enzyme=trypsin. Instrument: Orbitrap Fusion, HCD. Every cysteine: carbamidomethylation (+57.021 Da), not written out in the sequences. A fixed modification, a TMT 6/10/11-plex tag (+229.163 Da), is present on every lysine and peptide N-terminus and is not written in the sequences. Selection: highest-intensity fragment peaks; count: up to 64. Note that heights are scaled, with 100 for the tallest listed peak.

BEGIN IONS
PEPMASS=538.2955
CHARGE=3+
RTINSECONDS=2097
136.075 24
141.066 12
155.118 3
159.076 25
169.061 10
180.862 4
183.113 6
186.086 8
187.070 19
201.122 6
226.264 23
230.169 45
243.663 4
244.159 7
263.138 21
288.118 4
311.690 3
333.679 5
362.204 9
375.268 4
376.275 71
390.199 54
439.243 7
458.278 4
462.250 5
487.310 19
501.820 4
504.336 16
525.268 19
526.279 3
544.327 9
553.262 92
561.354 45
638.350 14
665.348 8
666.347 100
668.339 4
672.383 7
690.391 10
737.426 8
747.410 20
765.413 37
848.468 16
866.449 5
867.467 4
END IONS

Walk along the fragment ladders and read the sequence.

A precursor at m/z 538.2955 with charge 3+ means a neutral mass of 1611.865 Da.

y ladder, read from the C-terminal end, beginning with water plus a proton (19.018):
y1 376.275: +357.257 = K(+229.16)
y2 504.336: +128.061 = Q
y3 561.354: +57.018 = G
y4 690.391: +129.037 = E
y5 747.410: +57.019 = G
y6 848.468: +101.058 = T
Gap between the last y ion and the whole peptide (MH+): 764.40 = a gap, not read here

b ions in order from the N-terminus, measured from a proton (1.007):
b1 390.199: +389.192 = C(+57.02) with the terminal +229.16
b2 553.262: +163.063 = Y
b3 666.347: +113.085 = L/I
b4 765.413: +99.066 = V

CYLVTGEGQK, calculated mass 1611.870 Da, is the peptide that was matched. The masses do not tell L from I, so that choice is not read from the ladders.

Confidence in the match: firm, 99%
Fragment matches: 136.075: Imm-Y; 141.066: int TG-H2O; 159.076: int TG; 169.061: int GE-H2O; 183.113: int VT-H2O; 186.086: int GQ; 187.070: int GE; 201.122: int VT; 230.169: whole tag; 244.159: y2-NH3(2+); 288.118: int TGE; 362.204: a1; 376.275: y1; 390.199: b1; 487.310: y2-NH3; 504.336: y2; 525.268: a2; 544.327: y3-NH3; 553.262: b2; 561.354: y3; 638.350: a3; 666.347: b3; 672.383: y4-H2O; 690.391: y4; 747.410: y5; 765.413: b4; 848.468: y6